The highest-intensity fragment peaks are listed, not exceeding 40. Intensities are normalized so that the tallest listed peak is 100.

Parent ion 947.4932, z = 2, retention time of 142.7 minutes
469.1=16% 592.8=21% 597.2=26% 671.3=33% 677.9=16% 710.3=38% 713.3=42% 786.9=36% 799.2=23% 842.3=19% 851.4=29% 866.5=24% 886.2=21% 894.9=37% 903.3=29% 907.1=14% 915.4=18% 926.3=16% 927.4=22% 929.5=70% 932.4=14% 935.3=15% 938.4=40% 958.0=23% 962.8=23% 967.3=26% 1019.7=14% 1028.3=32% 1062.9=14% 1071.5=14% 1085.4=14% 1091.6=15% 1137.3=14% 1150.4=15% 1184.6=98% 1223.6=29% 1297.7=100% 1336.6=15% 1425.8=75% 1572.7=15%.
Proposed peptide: [TMT6plex]-AQELQQTGVLGAFESS
Confidence in the match: 99%
Chemical formula: C79[13C]4H133N20[15N]O29; Mass error: +1.9 ppm; Backbone bonds with an ion: 10 of 15; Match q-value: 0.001; From protein: Laminin subunit beta-2 (LAMB2, P55268); Protein positions: 1215-1230; Observed mass: 1892.972 Da
Assignments: 1297.7: b10, 1184.6: b9, 1425.8: b12, 938.4: prec-H2O++, 710.3: y7, 671.3: b4, 1028.3: b7, 1223.6: y12, 967.3: y10, 597.2: y6, 866.5: y9, 799.2: b5, 927.4: b6, 469.1: y4, 1572.7: b13, 1336.6: y13, 1085.4: b8

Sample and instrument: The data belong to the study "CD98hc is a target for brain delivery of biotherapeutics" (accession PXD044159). Sample source (organism): Homo sapiens. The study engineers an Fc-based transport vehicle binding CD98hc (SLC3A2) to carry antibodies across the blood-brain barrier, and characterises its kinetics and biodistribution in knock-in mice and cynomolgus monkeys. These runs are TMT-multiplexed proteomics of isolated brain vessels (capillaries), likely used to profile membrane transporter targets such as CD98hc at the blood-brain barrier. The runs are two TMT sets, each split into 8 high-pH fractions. The protease used was trypsin. These are CID spectra acquired on Orbitrap Fusion. Expect fragment mass errors of up to 0.5 m/z.